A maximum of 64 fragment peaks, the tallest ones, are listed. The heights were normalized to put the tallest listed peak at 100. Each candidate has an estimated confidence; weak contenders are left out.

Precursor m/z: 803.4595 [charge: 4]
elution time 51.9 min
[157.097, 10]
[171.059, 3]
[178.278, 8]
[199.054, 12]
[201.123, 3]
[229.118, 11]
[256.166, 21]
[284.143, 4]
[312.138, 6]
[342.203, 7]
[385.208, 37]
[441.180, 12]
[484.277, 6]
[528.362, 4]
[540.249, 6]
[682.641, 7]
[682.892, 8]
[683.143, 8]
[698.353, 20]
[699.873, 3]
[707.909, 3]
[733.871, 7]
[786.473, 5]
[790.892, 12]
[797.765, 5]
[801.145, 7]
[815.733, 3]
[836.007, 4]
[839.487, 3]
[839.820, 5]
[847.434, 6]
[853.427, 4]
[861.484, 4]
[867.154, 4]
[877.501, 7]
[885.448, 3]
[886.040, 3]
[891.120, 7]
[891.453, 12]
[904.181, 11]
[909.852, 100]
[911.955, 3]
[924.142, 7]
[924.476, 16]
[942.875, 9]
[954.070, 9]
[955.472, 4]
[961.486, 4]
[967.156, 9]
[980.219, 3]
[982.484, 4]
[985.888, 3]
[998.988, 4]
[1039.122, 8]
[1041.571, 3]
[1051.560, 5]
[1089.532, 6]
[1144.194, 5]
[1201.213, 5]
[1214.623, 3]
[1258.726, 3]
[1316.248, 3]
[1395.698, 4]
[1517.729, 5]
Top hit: [Carbamyl]-LVEVPNDGGPLGIHVVPFSARGGRTLGLLVK
Chance of being right: 0.40
Not ruled out: none found
Precursor neutral mass: 3209.809 Da
Peak identities:
[157.097, 10] b1
[171.059, 3] ?
[178.278, 8] ?
[199.054, 12] ?
[201.123, 3] int. VE-28
[229.118, 11] int. VE
[256.166, 21] b2
[284.143, 4] ?
[312.138, 6] ?
[342.203, 7] ?
[385.208, 37] b3
[441.180, 12] ?
[484.277, 6] b4
[528.362, 4] ?
[540.249, 6] ?
[682.641, 7] ?
[682.892, 8] ?
[683.143, 8] ?
[698.353, 20] ?
[699.873, 3] ?
[707.909, 3] ?
[733.871, 7] ?
[786.473, 5] y15^2
[790.892, 12] ?
[797.765, 5] ?
[801.145, 7] y24^3
[815.733, 3] ?
[836.007, 4] y16^2
[839.487, 3] y25^3
[839.820, 5] y25^3+i
[847.434, 6] ?
[853.427, 4] ?
[861.484, 4] ?
[867.154, 4] ?
[877.501, 7] y26^3
[885.448, 3] ?
[886.040, 3] ?
[891.120, 7] ?
[891.453, 12] ?
[904.181, 11] ?
[909.852, 100] y27^3
[911.955, 3] ?
[924.142, 7] ?
[924.476, 16] ?
[942.875, 9] y28^3
[954.070, 9] y18^2
[955.472, 4] ?
[961.486, 4] ?
[967.156, 9] ?
[980.219, 3] ?
[982.484, 4] ?
[985.888, 3] y29^3
[998.988, 4] ?
[1039.122, 8] y20^2
[1041.571, 3] ?
[1051.560, 5] ?
[1089.532, 6] ?
[1144.194, 5] y22^2
[1201.213, 5] y24^2
[1214.623, 3] ?
[1258.726, 3] y25^2
[1316.248, 3] ?
[1395.698, 4] ?
[1517.729, 5] ?

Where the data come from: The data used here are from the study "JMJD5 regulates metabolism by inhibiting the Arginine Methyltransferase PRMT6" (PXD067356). Organisms in this study: Homo sapiens and Mus musculus. The sample: genotype: JMJD5 catalytically dead mutant. Digested with trypsin. For these measurements the instrument was Orbitrap Fusion Lumos and fragmentation was done by HCD.